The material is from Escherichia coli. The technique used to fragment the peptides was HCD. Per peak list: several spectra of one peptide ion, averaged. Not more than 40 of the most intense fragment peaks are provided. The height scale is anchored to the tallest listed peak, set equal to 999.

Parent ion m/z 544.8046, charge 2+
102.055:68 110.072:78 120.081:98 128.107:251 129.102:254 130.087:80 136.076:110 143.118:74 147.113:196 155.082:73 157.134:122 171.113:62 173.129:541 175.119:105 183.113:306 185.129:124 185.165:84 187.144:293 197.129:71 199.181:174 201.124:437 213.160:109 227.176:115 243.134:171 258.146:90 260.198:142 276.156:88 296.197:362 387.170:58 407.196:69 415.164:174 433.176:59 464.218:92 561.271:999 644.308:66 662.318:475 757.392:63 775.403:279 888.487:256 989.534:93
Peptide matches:
#1 VTLLTPGMEK (prob. 99%)
Modified residues: none | Molecular formula: C48H85N11O15S | Theoretical neutral mass: 1087.5947 Da | Bond coverage: 9 of 9 | From protein: Inducible lysine decarboxylase (cadA, P0A9H3)
Ion assignments: y5 at 561.27, a2 at 173.13, y6 at 662.32, b2 at 201.12, b3-18 at 296.20, b2-18 at 183.11, y7 at 775.40, y8 at 888.49, y1-18 at 129.10, y1 at 147.11, LL-28 internal at 199.18, PGME internal at 415.16, LL internal at 227.18, y9 at 989.53, y4 at 464.22, y2-18 at 258.15, y2 at 276.16, y1-17 at 130.09, PG internal at 155.08, y3 at 407.20, E immonium at 102.06, y6-18 at 644.31, y7-18 at 757.39, TPGM internal at 387.17